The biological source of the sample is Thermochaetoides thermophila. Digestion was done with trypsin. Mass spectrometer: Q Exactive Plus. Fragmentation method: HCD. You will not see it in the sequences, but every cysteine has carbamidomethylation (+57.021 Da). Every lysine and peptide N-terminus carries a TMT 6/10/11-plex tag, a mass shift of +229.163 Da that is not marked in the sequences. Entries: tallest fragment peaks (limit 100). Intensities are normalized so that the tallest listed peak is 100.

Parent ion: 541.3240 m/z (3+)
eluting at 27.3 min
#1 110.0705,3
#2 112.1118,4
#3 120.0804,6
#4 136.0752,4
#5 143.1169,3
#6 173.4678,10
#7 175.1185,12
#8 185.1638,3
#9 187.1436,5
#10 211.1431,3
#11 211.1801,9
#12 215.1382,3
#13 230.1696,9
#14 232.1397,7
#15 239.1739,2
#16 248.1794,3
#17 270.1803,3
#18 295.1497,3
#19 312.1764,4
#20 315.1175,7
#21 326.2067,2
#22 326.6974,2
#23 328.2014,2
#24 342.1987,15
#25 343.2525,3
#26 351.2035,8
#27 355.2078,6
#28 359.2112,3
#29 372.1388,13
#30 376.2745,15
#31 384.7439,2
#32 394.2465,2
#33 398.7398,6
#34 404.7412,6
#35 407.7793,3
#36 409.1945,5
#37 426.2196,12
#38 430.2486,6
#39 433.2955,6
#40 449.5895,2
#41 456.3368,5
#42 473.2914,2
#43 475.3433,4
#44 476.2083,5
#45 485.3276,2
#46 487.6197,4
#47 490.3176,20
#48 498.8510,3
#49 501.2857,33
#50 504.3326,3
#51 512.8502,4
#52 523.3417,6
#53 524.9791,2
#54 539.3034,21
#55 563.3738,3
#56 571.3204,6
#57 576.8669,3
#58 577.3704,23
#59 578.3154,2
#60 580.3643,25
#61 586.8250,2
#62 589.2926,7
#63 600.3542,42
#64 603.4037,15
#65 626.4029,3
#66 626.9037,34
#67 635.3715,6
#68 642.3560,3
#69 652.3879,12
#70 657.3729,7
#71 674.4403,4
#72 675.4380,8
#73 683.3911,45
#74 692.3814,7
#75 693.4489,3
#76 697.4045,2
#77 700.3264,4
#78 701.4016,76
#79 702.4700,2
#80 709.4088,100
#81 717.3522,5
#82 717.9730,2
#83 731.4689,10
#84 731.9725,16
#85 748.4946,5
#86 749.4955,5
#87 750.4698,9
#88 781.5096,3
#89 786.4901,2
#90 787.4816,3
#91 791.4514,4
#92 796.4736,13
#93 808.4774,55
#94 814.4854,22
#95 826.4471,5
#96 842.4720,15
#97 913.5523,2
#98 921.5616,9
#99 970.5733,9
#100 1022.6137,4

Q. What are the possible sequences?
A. EAAVTIVGLINHR, secure, 99%

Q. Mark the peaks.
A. y1 at 175.1185 | y2 at 312.1764 | y3 at 426.2196 | y4 at 539.3034 | y5 at 652.3879 | y5++ at 326.6974 | y6 at 709.4088 | y6++ at 355.2078 | y7 at 808.4774 | y7++ at 404.7412 | y8 at 921.5616 | y9 at 1022.6137 | b1 at 359.2112 | b2 at 430.2486 | b3 at 501.2857 | b4 at 600.3542 | b5 at 701.4016 | b6 at 814.4854 | b7 at 913.5523 | b8 at 970.5733 | y2-NH3 at 295.1497 | y3-NH3 at 409.1945 | y6-NH3 at 692.3814 | y7-NH3 at 791.4514 | b5-H2O at 683.3911 | b6-H2O at 796.4736 | a3 at 473.2914 | a6 at 786.4901 | int TI-CO at 187.1436 | int TI at 215.1382 | int IVG at 270.1803 | imm. H at 110.0705 | intact tag at 230.1696

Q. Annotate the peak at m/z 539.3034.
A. It is y4 at m/z 539.3034: the last 4 residues (INHR), charge 1+.

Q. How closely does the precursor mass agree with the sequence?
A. Theory gives m/z 541.3244; the error is then -0.8 ppm.

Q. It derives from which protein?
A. Putative ADP-ribosylation factor-binding protein (CTHT_0017470, G0S2J7, Chaetomium thermophilum), residues 62 to 74.